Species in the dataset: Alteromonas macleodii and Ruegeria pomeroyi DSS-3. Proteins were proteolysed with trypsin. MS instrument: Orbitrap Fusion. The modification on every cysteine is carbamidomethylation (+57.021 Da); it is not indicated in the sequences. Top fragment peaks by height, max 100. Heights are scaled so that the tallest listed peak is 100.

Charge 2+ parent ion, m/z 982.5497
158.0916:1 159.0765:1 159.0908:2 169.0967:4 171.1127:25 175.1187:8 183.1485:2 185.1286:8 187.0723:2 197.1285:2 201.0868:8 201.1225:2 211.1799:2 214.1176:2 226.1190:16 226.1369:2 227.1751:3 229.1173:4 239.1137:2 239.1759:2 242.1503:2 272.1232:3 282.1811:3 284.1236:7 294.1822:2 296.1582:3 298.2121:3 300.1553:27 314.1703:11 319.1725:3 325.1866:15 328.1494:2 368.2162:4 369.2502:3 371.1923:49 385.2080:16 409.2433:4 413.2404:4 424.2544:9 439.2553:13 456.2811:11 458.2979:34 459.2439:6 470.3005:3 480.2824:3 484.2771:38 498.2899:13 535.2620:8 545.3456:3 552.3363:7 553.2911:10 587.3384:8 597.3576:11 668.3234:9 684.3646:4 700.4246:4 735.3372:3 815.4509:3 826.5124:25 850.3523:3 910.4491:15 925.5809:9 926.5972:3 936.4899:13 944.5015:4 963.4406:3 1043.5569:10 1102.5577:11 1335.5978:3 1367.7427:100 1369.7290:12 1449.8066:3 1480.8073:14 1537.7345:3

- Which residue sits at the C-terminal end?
  K, that is, lysine.

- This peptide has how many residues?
  It has 18 residues.

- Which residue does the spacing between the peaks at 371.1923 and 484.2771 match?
  Gap: 113.0848 | Match: leucine or isoleucine (L/I) | Residue mass: 113.0841

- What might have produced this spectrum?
    AVEALLPQVVEDLEPTLK | 0.99

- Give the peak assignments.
  m/z 171.1127: b2
m/z 185.1286: int AL
m/z 201.0868: int EA
m/z 201.1225: int VE-CO
m/z 226.1190: int PQ
m/z 227.1751: int LL
m/z 229.1173: int VE
m/z 296.1582: int EAL-H2O
m/z 298.2121: int ALL
m/z 300.1553: b3
m/z 314.1703: int EAL
m/z 325.1866: int PQV
m/z 328.1494: int EPT
m/z 371.1923: b4
m/z 413.2404: int VEAL
m/z 424.2544: int PQVV
m/z 456.2811: a5
m/z 458.2979: y4
m/z 484.2771: b5
m/z 587.3384: y5
m/z 597.3576: b6
m/z 668.3234: int PQVVED
m/z 700.4246: y6
m/z 815.4509: y7
m/z 944.5015: y8
m/z 1043.5569: y9
m/z 1367.7427: y12